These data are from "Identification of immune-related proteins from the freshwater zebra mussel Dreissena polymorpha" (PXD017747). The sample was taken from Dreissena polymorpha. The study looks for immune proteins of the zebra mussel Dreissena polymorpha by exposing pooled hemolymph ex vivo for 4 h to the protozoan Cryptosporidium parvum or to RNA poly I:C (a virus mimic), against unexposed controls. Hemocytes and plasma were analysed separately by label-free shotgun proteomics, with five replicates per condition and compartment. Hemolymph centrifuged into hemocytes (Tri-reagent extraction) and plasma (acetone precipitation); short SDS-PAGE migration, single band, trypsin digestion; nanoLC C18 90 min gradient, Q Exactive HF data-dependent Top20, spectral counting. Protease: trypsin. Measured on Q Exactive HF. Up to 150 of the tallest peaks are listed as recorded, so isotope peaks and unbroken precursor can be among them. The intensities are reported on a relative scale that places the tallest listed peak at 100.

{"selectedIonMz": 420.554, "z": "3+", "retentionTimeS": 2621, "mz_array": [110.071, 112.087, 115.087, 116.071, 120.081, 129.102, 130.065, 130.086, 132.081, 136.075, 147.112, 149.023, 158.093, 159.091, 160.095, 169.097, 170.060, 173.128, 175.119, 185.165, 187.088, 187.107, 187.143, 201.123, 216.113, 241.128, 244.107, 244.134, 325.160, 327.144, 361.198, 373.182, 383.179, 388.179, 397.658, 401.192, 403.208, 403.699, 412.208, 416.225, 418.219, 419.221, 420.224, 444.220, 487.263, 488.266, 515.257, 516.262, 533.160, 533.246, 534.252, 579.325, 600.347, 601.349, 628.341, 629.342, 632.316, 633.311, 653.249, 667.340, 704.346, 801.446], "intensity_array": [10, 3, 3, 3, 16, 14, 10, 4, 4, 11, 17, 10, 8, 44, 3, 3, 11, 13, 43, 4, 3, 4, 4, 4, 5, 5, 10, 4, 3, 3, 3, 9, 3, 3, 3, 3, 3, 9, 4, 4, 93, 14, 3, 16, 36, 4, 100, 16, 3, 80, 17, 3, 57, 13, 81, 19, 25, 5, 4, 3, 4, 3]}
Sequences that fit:
- TRDAALVDGWR (confident)
Molecular formula: C54H86N18O17
Species: Dreissena polymorpha
Order not shown by the fragments: T1-D3
Assignments: 112.087 immonium R-NH3, 158.093 y1-NH3, 159.091 immonium W, 160.095 immonium W 13C, 175.119 y1, 216.113 internal-GW-CO, 241.128 b2-NH3, 244.107 internal-GW, 361.198 y2, 373.182 b3, 401.192 y3-NH3, 416.225 a4, 418.219 y3, 419.221 y3 13C, 420.224 y3 13C2, 444.220 b4, 487.263 a5, 488.266 a5 13C, 515.257 b5, 516.262 b5 13C, 533.246 y4, 534.252 y4 13C, 600.347 a6, 601.349 a6 13C, 628.341 b6, 629.342 b6 13C, 632.316 y5